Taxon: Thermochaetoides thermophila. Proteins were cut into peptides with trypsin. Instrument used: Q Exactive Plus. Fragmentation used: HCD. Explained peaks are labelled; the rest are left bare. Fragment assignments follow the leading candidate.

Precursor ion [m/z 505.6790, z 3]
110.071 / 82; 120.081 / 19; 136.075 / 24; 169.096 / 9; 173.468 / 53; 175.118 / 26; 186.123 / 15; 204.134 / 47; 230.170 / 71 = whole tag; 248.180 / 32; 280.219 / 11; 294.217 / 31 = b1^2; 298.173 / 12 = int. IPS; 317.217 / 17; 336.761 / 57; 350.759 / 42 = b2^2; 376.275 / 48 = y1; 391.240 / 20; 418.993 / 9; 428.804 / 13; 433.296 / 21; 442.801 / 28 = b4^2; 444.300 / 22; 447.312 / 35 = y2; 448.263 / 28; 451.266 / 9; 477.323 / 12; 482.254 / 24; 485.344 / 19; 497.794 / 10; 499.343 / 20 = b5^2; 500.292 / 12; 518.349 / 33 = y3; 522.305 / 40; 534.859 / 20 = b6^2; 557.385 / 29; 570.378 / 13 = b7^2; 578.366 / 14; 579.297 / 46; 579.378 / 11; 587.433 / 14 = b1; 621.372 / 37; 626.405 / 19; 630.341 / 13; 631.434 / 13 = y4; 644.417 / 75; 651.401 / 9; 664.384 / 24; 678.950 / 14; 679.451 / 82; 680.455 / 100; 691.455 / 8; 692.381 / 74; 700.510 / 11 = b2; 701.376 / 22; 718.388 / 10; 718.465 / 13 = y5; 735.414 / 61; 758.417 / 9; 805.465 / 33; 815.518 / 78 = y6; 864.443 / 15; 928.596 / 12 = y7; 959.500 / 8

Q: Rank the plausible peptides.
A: [+229.1629]-K[+229.1629]IPSLAAK[+229.1629] (confidence 99%)
Another precursor seems to contribute: [+229.1629]-TILSHNVAIYR (3+, m/z 505.97): y1 175.12, b2 444.30, y3 451.27, y4 522.31, b3 557.39, y5 621.37, b4 644.42, y6 735.41, y8 959.50